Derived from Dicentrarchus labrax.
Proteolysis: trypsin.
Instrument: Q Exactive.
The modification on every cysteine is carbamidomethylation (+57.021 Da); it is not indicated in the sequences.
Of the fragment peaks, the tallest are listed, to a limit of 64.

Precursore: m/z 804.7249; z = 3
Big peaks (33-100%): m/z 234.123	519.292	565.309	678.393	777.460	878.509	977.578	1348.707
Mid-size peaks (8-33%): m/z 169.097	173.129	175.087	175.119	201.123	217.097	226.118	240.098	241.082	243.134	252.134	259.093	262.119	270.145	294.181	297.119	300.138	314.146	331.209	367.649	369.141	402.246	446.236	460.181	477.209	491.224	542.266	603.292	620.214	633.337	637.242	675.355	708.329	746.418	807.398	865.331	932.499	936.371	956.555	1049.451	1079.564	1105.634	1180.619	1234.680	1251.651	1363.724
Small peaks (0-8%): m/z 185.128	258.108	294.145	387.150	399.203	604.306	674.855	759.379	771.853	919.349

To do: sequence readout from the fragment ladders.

The neutral mass calculated from the precursor m/z 804.7249 and charge 3+ is 2411.153 Da.

y ladder, starting at 19.018 for water plus a proton, read from the C-terminus:
y1 175.119: +156.101 = R
y ion 331.209: +156.090 = a gap that may be R, or G + V (this step gives no order)
y ion 402.246: +71.037 = A
y ion 565.309: +163.063 = Y
y ion 678.393: +113.084 = L/I
y ion 777.460: +99.067 = V
y ion 878.509: +101.049 = T
y ion 977.578: +99.069 = V
y ion 1105.634: +128.056 = Q
y ion 1234.680: +129.046 = E
y ion 1363.724: +129.044 = E
Beyond the last y ion, up to the whole peptide (MH+): 1048.44 = an unresolved gap

Series: b; read from: N-terminus; start: a proton (1.007):
b ion 314.146: +313.139 = an unresolved gap
b ion 477.209: +163.063 = Y
b ion 637.242: +160.033 = C(+57.02)
b ion 865.331: +228.089 = a gap that may be M + P, or N + N (this step gives no order)
b ion 936.371: +71.040 = A
b ion 1049.451: +113.080 = L/I

What the steps support is {313.139}YC{228.089}ALEEQVTVLYA{156.090}R; they leave the rest open. Each L may be isoleucine.

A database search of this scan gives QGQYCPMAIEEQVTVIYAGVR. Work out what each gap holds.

313.139 Da is QGQ, whose residues add up to 313.139.
228.089 Da is PM, whose residues add up to 228.093.
156.090 Da is GV, whose residues add up to 156.090.
Its calculated mass is 2411.161 Da, and the precursor gives 2411.153.

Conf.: almost certain, 99%
Peak labels:
ion	m/z
y1	175.119
y3	331.209
y4	402.246
y5	565.309
y6	678.393
y7	777.460
y8	878.509
y9	977.578
y10	1105.634
y11	1234.680
y12	1363.724
b3	314.146
b4	477.209
b5	637.242
b7	865.331
b8	936.371
b9	1049.451
b3-NH3	297.119
b4-NH3	460.181
b5-NH3	620.214
b8-NH3	919.349
int VT-CO	173.129
int AI	185.128
int VT	201.123
int EQ-H2O	240.098
int EE-H2O	241.082
int IE	243.134
int EQ	258.108
int EE	259.093
int PMA	300.138
int EEQ-H2O	369.141
int EEQ	387.150
int PMAIE	542.266